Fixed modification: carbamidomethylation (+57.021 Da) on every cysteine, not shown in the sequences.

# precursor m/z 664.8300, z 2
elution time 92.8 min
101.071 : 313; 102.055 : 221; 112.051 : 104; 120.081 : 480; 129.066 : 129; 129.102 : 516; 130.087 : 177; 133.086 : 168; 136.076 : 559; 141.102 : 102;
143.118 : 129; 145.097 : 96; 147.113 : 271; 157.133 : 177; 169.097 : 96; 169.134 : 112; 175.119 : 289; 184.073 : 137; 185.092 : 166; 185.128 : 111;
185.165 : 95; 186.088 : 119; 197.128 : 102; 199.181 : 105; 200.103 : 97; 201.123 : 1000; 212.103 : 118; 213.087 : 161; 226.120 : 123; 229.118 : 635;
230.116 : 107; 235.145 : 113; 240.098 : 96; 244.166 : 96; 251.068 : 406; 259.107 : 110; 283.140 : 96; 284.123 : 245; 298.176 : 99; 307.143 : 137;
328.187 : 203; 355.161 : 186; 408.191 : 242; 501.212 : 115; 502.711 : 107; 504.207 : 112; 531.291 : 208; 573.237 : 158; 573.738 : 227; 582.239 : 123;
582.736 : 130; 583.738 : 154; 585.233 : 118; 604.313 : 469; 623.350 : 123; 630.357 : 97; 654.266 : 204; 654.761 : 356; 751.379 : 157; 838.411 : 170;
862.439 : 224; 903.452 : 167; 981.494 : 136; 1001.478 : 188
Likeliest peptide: DIVYSFPVTCK
P(correct): 0.99
Calculated monoisotopic mass: 1327.6482 Da | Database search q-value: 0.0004 | From protein: Malate dehydrogenase (D9Q98_009161, A0A9D4TPA7) | Protein's organism: Chlorella vulgaris | Order not fixed by the main ion series: D1-I2, P7-V8
Ion assignments: 147.113 y_1; 307.143 y_2; 408.191 y_3; 604.313 y_5; 751.379 y_6; 838.411 y_7; 1001.478 y_8; 229.118 b_2; 328.187 b_3; 129.102 y_1-H2O; 130.087 y_1-NH3; 903.452 b_8-H2O; 201.123 a_2; 298.176 internal PVT; 120.081 Imm-F; 136.076 Imm-Y

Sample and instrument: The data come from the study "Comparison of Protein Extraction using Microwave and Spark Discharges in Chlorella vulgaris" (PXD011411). The sample derives from Chlorella vulgaris. Sample details: material: whole cells; treatment: spark discharge; extract: pellet; time: directly processed. Enzyme: trypsin. Acquired on Q Exactive with HCD.